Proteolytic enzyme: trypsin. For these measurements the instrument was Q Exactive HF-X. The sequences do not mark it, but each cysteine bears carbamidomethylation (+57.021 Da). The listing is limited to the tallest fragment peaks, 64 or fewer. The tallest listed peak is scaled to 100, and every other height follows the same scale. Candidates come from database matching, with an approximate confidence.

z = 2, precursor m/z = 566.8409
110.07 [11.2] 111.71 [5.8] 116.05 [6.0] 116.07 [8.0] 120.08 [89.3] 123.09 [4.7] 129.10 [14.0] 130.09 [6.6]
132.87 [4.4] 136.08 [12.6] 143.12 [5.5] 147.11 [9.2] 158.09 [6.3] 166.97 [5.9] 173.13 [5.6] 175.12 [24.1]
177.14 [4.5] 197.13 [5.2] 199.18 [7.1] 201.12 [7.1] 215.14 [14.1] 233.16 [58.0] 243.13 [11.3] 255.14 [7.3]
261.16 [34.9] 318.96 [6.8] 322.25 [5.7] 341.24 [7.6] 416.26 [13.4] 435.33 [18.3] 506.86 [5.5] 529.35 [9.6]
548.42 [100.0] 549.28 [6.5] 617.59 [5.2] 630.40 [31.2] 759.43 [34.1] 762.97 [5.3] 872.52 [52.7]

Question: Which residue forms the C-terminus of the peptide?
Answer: It is arginine (R).

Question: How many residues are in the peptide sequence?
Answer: 10 residues.

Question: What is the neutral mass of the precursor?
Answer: (m/z − 1.00728) × 2 = 1131.667 Da.

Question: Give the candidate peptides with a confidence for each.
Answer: FLLETLAAVR
Confidence: almost certain
Not ruled out: none found

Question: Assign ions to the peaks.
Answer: 120.08 imm(F), 158.09 y1-NH3, 175.12 y1, 197.13 internal TL-H2O, 215.14 internal TL, 233.16 a2, 243.13 internal LE, 261.16 b2, 416.26 y4, 529.35 y5, 630.40 y6, 759.43 y7, 872.52 y8

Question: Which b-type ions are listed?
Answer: b2.

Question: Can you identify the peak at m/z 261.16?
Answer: The identity of the m/z 261.16 peak is b2: the first 2 residues (FL), charge 1+.

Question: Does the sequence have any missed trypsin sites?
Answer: There are none.